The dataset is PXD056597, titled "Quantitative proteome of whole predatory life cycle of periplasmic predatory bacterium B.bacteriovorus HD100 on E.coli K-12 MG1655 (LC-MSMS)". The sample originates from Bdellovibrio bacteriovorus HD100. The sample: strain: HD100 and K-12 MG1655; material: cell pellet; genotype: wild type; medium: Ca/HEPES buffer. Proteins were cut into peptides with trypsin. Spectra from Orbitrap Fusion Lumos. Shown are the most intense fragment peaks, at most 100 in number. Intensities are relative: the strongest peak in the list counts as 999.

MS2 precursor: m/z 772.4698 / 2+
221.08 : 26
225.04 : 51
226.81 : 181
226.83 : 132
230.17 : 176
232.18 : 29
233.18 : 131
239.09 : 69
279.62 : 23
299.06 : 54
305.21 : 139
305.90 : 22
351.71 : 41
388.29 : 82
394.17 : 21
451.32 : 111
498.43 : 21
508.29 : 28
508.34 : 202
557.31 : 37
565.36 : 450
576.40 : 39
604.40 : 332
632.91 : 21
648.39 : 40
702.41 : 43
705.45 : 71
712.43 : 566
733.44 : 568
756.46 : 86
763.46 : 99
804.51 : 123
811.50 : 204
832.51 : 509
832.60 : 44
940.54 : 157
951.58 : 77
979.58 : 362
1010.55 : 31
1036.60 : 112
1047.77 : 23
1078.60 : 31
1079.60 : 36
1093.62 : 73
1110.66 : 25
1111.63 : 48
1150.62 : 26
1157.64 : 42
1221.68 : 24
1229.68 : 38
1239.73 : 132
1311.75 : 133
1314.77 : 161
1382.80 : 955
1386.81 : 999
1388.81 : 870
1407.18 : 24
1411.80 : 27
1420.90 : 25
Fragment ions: {"451.32": "y1", "565.36": "y2", "712.43": "y3", "940.54": "y5", "604.40": "b3", "832.51": "b5", "979.58": "b6", "1093.62": "b7", "576.40": "a3", "804.51": "a5", "951.58": "a6", "763.46": "precursor-18^2", "305.21": "tag ion"}
Proposed peptide: [TMTpro]-TVVDLFNK[TMTpro]
Probability correct: 80%
Could also be: something unlisted, probability 20%
Precursor neutral mass: 1542.925 Da